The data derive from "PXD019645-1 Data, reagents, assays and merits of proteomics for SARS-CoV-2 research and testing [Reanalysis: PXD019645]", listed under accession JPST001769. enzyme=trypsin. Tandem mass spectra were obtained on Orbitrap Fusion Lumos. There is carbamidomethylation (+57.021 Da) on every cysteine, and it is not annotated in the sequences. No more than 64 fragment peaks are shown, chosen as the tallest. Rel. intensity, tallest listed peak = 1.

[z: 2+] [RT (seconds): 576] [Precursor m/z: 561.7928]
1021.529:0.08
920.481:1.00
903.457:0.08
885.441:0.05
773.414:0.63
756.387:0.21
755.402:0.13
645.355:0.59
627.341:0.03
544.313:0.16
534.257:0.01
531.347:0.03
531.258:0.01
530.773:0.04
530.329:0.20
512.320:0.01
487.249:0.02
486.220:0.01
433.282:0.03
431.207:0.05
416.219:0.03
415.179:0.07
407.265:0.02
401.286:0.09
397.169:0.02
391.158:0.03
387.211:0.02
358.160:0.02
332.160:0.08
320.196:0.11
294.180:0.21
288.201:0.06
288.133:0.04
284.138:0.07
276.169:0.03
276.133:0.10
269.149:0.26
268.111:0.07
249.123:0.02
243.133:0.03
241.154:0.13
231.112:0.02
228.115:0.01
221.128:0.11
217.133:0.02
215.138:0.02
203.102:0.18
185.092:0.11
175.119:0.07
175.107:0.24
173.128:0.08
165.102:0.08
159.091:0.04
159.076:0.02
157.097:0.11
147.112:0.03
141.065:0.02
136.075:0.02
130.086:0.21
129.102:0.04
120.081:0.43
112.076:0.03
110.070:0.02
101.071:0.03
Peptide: TTFQDELIR
How sure: high
Modified residues: none
Matched intensity: 68%
Cleavages seen: 8 of 8
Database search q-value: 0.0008
Labelled peaks:
101.071: immonium Q
120.081: immonium F
175.107: a2
175.119: y1
185.092: b2-H2O
203.102: b2
215.138: int. EL-CO
221.128: int. TF-CO
231.112: int. TF-H2O
243.133: int. EL
249.123: int. TF
276.133: int. FQ
288.201: y2
332.160: b3-H2O
358.160: int. DEL
387.211: y6++
391.158: int. FQD
401.286: y3
486.220: int. QDEL
512.320: y4-H2O
530.329: y4
627.341: y5-H2O
645.355: y5
755.402: y6-H2O
756.387: y6-NH3
773.414: y6
903.457: y7-NH3
920.481: y7
1021.529: y8